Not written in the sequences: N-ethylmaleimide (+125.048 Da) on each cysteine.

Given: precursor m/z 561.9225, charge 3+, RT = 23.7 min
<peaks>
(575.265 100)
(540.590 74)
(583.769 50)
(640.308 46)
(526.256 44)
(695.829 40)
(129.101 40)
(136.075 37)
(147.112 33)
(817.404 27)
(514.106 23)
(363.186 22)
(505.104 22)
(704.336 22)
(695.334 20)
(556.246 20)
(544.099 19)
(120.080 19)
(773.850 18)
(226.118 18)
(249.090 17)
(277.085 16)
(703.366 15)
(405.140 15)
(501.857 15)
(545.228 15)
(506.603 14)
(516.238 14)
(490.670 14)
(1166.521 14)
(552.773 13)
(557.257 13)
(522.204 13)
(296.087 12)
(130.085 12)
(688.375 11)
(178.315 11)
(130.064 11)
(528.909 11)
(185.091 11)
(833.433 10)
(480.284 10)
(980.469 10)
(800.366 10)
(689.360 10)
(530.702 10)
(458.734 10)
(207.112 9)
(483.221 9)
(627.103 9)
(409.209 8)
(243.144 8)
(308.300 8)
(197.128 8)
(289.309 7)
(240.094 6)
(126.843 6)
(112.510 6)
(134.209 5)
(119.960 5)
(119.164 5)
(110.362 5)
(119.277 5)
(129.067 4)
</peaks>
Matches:
- M(+15.99)EQIDAYNKPDSEK (confidence 99%)
Mods: oxidation on M1
Elemental formula: C70H110N18O28S
Calculated mass: 1682.7458 Da
Precursor error: -0.1 ppm
Matched intensity: 62%
Bond coverage: 10 of 13
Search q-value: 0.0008
Order taken from the database: M1-E2, P10-D11, S12-E13
Peaks accounted for: y1-H2O+ 129.101; y1-NH3+ 130.085; immonium Y 136.075; y1+ 147.112; int. NK 243.144; a2+ 249.090; b2+ 277.085; y3+ 363.186; b3+ 405.140; y7++ 409.209; y9++ 526.256; precursor-CH4SO+++ 540.590; precursor-NH3+++ 556.246; y5-H2O+ 557.257; y5+ 575.265; y10++ 583.769; y11++ 640.308; y12-H2O++ 695.334; y12-NH3++ 695.829; y6+ 703.366; y12++ 704.336; y7-NH3+ 800.366; y7+ 817.404; y8+ 980.469; y10+ 1166.521

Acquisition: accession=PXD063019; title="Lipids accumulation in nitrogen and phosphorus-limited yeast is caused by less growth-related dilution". The study's record names Yarrowia lipolytica and Rhodotorula toruloides. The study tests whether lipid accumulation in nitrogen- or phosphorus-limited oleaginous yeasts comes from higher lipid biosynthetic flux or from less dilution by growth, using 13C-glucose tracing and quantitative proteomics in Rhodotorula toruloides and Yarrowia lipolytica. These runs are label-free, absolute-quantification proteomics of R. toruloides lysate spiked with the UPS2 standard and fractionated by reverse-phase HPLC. Digested with trypsin. Fragmentation = HCD.